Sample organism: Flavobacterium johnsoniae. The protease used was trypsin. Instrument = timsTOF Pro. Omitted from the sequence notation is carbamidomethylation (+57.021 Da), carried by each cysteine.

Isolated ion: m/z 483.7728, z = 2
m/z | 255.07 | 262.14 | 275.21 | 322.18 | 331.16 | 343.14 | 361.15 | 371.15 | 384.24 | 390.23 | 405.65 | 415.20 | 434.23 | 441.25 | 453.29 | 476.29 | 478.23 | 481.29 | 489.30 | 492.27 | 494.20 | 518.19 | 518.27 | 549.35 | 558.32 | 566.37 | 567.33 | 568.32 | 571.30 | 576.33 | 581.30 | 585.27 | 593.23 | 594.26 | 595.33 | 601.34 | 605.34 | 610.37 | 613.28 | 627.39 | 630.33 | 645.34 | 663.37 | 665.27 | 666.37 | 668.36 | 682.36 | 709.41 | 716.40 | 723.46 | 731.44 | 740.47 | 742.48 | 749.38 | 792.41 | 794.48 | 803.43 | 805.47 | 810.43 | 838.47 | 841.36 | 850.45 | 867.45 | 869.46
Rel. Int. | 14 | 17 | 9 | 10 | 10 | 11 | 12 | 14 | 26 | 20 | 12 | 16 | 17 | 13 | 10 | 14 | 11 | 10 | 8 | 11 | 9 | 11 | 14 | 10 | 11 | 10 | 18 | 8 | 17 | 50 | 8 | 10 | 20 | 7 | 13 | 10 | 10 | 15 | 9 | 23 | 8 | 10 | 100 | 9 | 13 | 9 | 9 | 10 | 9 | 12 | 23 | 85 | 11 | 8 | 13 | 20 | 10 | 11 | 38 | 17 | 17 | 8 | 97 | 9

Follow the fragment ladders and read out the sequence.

The precursor m/z of 483.7728 at charge 2+ translates to a neutral mass of 965.531 Da.

y series, read from the C-terminus, beginning at water plus a proton (19.018):
y2 275.21: +256.19 = a gap consistent with K + K
y3 390.23: +115.02 = D
y4 489.30: +99.07 = V
y5 576.33: +87.03 = S
y6 663.37: +87.04 = S
y7 810.43: +147.06 = F
y8 867.45: +57.02 = G
Step from the final y ion to the whole peptide (MH+): 99.09 = V

Combined: VGFSSVD<256.19>. These steps give only the mass of each gap.

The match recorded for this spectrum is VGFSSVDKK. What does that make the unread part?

Gap 256.19 -> KK (256.190)
The whole peptide comes to 965.518 Da, against 965.531 measured.

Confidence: highly likely, 90%
Fragment ions:
* 275.21 = y2
* 390.23 = y3
* 489.30 = y4
* 576.33 = y5
* 663.37 = y6
* 810.43 = y7
* 867.45 = y8
* 434.23 = y8 2+
* 478.23 = b5
* 558.32 = y5-H2O
* 792.41 = y7-H2O